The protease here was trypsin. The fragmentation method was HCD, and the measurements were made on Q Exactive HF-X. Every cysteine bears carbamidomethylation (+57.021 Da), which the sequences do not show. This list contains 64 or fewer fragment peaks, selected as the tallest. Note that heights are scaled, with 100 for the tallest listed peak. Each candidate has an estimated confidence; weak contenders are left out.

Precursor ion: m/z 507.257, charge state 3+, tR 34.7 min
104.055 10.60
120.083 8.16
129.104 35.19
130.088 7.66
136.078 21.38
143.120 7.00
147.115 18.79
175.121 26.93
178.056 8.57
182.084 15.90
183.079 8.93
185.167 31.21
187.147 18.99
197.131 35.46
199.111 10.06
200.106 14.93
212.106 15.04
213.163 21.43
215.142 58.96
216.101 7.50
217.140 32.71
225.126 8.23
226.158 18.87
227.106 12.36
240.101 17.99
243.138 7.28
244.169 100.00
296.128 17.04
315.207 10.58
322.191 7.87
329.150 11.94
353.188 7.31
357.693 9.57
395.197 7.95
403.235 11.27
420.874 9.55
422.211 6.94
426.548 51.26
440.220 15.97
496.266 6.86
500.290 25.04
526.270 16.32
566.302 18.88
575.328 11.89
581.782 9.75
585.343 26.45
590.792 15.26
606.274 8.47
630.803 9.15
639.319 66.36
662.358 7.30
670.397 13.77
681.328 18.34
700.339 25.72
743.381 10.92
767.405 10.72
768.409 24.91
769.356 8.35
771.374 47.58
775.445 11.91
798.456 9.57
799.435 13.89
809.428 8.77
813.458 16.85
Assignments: 136.078 imm. Y, 175.121 y1, 215.142 a2, 225.126 b2-H2O, 243.138 b2, 403.235 y3, 426.548 y10+++, 526.270 y8++, 566.302 y4, 581.782 y9-H2O++, 590.792 y9++, 630.803 y10-NH3++, 639.319 y10++, 681.328 y5, 809.428 y6
Match: ELPENQKDYLDR 0.99
Share of listed intensity explained: 29% | Protein match: M24 family metallopeptidase (RAK27_07150, A0AAW9JS46)